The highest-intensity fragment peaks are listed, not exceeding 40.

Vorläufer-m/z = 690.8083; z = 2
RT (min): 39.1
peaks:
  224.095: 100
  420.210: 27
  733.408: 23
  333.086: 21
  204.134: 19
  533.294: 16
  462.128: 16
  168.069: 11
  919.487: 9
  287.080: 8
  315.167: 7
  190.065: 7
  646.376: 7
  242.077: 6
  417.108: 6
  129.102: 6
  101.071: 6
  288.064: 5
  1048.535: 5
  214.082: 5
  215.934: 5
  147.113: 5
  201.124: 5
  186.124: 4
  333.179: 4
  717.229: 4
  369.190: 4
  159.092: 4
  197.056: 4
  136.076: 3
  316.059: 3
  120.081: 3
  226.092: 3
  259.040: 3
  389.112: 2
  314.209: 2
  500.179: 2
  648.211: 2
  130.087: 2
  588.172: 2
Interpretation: (cam)-C(cam)DEWSIISEGK (75%) / other (25%)
Measured neutral mass: 1379.602 Da
Assigned peaks: y1-18 (129.102); y1-17 (130.087); y1 (147.113); imm W (159.092); y2-18 (186.124); a1 (190.065); int SI (201.124); y2 (204.134); int SII (314.209); y3-18 (315.167); b2 (333.086); y3 (333.179); y4 (420.210); b3 (462.128); y5 (533.294); y6 (646.376); b4 (648.211); b5-18 (717.229); y7 (733.408); y8 (919.487); y9 (1048.535)

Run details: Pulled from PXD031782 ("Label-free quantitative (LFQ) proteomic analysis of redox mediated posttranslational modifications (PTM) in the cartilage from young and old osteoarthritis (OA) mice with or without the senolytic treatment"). Source organism: Mus musculus. Enzyme used for proteolysis: trypsin. These spectra were measured on Q Exactive HF.